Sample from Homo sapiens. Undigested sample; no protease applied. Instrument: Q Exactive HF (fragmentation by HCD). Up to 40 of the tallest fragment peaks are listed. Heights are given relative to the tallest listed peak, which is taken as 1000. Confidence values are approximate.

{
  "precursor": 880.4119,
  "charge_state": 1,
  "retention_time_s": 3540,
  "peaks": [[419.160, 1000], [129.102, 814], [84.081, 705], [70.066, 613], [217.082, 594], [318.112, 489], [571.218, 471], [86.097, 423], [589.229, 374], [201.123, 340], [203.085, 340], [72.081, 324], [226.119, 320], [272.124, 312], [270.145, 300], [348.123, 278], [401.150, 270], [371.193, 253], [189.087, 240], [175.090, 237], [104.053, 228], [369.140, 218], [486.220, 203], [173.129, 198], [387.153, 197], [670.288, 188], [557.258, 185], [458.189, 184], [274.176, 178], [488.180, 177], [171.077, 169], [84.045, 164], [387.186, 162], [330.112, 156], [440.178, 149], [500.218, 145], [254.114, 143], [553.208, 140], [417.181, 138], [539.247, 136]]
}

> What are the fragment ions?
72.081 [Imm-V], 104.053 [Imm-M], 175.090 [a2], 203.085 [b2], 274.176 [y3], 318.112 [b3], 330.112 [internal MDT-H2O], 348.123 [internal MDT], 401.150 [b4-H2O], 419.160 [b4], 488.180 [b5-H2O], 589.229 [b6-H2O]

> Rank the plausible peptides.
AMDTSTVGV, probability 99%

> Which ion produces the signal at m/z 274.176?
For m/z 274.176, the assignment is y3: the last 3 residues (VGV), charge 1+.

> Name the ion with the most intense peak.
At m/z 419.160: b4, corresponding to the first 4 residues (AMDT), charge 1+.

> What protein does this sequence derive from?
Protein transport protein Sec31A (SEC31A, O94979), residues 736 to 744.

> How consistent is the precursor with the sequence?
m/z (calc) = 880.4081; error = +4.4 ppm.